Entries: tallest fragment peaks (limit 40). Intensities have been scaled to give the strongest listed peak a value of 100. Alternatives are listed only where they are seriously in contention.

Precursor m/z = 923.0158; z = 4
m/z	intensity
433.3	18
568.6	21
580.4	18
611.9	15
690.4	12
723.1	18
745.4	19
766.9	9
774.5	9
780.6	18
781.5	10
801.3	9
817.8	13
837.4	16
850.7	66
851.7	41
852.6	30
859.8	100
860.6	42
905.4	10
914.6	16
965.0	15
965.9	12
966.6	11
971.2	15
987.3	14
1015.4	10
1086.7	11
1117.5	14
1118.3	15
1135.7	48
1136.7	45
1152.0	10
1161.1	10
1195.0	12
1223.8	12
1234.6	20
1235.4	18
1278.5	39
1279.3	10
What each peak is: 433.3 is y2 +GK[TMT6plex]; 580.4 is y3 +F; 780.6 is y5 +SL; 1135.7 is y9; 568.6 is y9²⁺; 611.9 is y10²⁺ +S; 723.1 is b10²⁺; 859.8 is b13²⁺ +SSV; 965.0 is b15²⁺ +PL; 1015.4 is b16²⁺ +T; 1117.5 is b18²⁺ +GF; 1161.1 is b19²⁺ +S; 1234.6 is b20²⁺ +F; 781.5 is y5+i
Suggested sequence: [TMT6plex]-K[TMT6plex]VDSSVLGSLSSVPLTGFSFSPGNSSLFGK[TMT6plex] - 90%
Mods: a TMT 6/10/11-plex tag on the N-terminus, a TMT 6/10/11-plex tag on K1 and a TMT 6/10/11-plex tag on K30
Elemental formula: C159[13C]12H273N36[15N]3O50
Calculated monoisotopic mass: 3688.0332 Da
Mass error: +0.2 ppm
Bond coverage: 11 of 29
Source protein: Nuclear pore complex protein Nup50 (NUP50, Q9UKX7)
Residues: 276-305
Taxon: Homo sapiens

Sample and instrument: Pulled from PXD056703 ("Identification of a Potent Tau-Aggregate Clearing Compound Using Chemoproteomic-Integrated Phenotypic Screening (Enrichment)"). organism=Homo sapiens. Experimental condition: strain: SH-SY5Y; material: cell lysate; extract: streptavidin enrichment of probe-labelled proteins. Proteins were subjected to digestion with trypsin. Peptides were fragmented with CID and the spectra were recorded on Orbitrap Fusion Lumos. Expect fragment mass errors of up to 0.5 m/z.